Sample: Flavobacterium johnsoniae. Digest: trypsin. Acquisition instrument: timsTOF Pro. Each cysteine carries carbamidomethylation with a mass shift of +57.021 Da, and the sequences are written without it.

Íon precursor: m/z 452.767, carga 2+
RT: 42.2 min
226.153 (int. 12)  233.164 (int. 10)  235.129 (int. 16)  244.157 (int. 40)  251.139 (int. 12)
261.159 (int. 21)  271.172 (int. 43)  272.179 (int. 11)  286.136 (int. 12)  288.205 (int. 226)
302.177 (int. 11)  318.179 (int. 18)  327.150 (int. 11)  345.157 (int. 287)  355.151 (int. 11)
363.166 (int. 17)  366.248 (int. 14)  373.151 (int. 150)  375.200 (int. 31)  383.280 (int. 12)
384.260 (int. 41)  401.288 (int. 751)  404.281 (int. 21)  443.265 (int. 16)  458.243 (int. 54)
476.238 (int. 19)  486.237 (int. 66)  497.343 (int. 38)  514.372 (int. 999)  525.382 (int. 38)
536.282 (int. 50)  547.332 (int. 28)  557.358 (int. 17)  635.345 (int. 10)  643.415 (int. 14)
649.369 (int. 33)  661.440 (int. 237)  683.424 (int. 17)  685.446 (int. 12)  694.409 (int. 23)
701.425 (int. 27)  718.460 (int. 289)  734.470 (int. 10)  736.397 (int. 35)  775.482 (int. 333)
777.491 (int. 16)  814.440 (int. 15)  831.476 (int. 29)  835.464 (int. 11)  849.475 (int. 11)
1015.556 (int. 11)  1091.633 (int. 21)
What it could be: {"EGGFLLLR": 0.99}
Formula: C42H69N11O11
Monoisotopic mass: 903.5178 Da
Cleavages seen: 6 of 7
Source protein: Protein translocase subunit SecA (secA, A0A1M5JL05)
Precursor neutral mass: 903.519 Da
Order not fixed by the main ion series: L7-R8
Peak assignments:
226.153 (int. 12)[?]  233.164 (int. 10)[internal FL-28]  235.129 (int. 16)[?]  244.157 (int. 40)[?]  251.139 (int. 12)[?]
261.159 (int. 21)[internal FL]  271.172 (int. 43)[?]  272.179 (int. 11)[?]  286.136 (int. 12)[?]  288.205 (int. 226)[y(2)]
302.177 (int. 11)[?]  318.179 (int. 18)[internal GFL]  327.150 (int. 11)[?]  345.157 (int. 287)[?]  355.151 (int. 11)[?]
363.166 (int. 17)[?]  366.248 (int. 14)[?]  373.151 (int. 150)[b(4)-18]  375.200 (int. 31)[internal GGFL]  383.280 (int. 12)[y(3)-18]
384.260 (int. 41)[y(3)-17]  401.288 (int. 751)[y(3)]  404.281 (int. 21)[?]  443.265 (int. 16)[?]  458.243 (int. 54)[?]
476.238 (int. 19)[?]  486.237 (int. 66)[b(5)-18]  497.343 (int. 38)[y(4)-17]  514.372 (int. 999)[y(4)]  525.382 (int. 38)[?]
536.282 (int. 50)[?]  547.332 (int. 28)[?]  557.358 (int. 17)[?]  635.345 (int. 10)[?]  643.415 (int. 14)[?]
649.369 (int. 33)[?]  661.440 (int. 237)[y(5)]  683.424 (int. 17)[?]  685.446 (int. 12)[?]  694.409 (int. 23)[?]
701.425 (int. 27)[?]  718.460 (int. 289)[y(6)]  734.470 (int. 10)[?]  736.397 (int. 35)[?]  775.482 (int. 333)[y(7)]
777.491 (int. 16)[?]  814.440 (int. 15)[?]  831.476 (int. 29)[?]  835.464 (int. 11)[?]  849.475 (int. 11)[?]
1015.556 (int. 11)[?]  1091.633 (int. 21)[?]